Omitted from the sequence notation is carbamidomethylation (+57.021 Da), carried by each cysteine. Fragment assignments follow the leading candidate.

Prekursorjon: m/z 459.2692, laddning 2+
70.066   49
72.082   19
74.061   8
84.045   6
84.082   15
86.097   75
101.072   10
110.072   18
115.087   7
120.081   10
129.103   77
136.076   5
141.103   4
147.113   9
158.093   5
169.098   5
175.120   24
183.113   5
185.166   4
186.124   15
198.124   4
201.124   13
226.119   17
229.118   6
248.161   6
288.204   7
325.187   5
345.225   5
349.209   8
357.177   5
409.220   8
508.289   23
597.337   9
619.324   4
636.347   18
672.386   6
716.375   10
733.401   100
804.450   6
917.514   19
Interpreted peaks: 72.082 [immonium V] | 74.061 [immonium T] | 84.045 [immonium Q-NH3] | 84.082 [immonium K-NH3] | 86.097 [immonium L/I] | 101.072 [immonium Q] | 129.103 [y1-H2O] | 147.113 [y1] | 201.124 [a2] | 229.118 [b2] | 248.161 [y2] | 349.209 [y3] | 357.177 [b3] | 804.450 [y7]
Candidate sequences:
1) LDQLVTTK	very strong
Share of listed intensity explained: 41%
Backbone bonds with an ion: 6 of 7
Protein's organism: Streptomyces rimosus
Precursor neutral mass: 916.524 Da
Residues whose order the peaks leave open: L4-V5

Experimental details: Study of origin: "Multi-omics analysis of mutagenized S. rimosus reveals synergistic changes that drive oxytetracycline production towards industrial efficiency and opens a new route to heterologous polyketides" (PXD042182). The biological material was derived from Streptomyces rimosus subsp. rimosus. The sample: material: cells. Enzyme used for proteolysis: trypsin. The peptides were measured on Q Exactive HF. The software merged each recognised isotope cluster into one peak at charge 1.